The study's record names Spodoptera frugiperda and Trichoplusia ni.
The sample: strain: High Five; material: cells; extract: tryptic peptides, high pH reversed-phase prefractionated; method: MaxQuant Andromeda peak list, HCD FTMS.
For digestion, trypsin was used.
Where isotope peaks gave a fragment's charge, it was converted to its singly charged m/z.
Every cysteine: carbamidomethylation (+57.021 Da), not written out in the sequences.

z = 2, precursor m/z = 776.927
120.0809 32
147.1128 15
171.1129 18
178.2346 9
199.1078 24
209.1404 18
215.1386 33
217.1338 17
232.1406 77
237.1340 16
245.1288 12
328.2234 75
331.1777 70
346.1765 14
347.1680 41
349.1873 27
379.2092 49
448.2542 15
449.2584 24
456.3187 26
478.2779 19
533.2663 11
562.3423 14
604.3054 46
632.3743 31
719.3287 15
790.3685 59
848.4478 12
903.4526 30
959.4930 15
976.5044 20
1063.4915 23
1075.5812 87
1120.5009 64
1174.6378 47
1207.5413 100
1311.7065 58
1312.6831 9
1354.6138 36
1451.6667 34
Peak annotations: 1075.5812 y10; 1311.7065 y12; 379.2092 b3; 1174.6378 y11; 120.0809 imm. F; 632.3743 y6; 976.5044 y9; 478.2779 b4; 959.4930 y9-NH3; 147.1128 y1; 848.4478 y8
Top hit: IQHVVQESPAGFLK [0.99]
Modifications: none
Chemical formula: C71H113N19O20
Theoretical neutral mass: 1551.8409 Da
Matched intensity: 29%
Bonds covered: 7 of 13
Stretches of unproven order: I1-Q2, E7-S8, P9-L13